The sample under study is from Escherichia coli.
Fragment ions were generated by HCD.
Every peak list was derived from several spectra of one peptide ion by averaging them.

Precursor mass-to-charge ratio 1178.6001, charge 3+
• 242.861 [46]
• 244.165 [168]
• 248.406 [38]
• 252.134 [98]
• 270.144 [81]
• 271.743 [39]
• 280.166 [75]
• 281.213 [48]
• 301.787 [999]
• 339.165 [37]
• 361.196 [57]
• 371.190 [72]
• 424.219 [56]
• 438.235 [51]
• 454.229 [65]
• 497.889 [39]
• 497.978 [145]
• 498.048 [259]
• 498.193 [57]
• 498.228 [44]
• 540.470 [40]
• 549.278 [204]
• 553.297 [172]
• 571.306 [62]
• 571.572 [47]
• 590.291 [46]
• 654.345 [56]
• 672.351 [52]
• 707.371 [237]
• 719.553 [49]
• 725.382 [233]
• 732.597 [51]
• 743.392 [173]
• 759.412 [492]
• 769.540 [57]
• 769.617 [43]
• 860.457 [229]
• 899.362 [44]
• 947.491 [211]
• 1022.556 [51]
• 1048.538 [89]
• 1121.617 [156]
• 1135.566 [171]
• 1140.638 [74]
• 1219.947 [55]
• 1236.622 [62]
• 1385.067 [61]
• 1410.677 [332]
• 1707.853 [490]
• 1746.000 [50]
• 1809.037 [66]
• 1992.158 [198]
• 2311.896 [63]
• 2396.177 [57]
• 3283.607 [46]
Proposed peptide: PTATTVTAPVTVPTASTTEPTVSSTSTSTPISTWR (90%)
Mods: none
Molecular formula: C152H249N39O57
Protein's organism: Escherichia coli
Order not shown by the fragments: P1-A3, T5-V6, P9-E19, P20-V22, P30-I31, S32-T33, W34-R35
Ion assignments: 252.134 [b3-H2O]; 270.144 [b3]; 361.196 [y2]; 371.190 [b4]; 454.229 [b5-H2O]; 549.278 [y4]; 553.297 [b6-H2O]; 571.306 [b6]; 654.345 [b7-H2O]; 672.351 [b7]; 725.382 [b8-H2O]; 743.392 [b8]; 759.412 [y6]; 860.457 [y7]; 947.491 [y8]; 1022.556 [b11-H2O]; 1048.538 [y9]; 1121.617 [b12-H2O]; 1135.566 [y10]; 1236.622 [y11]; 1410.677 [y13]; 1707.853 [y16]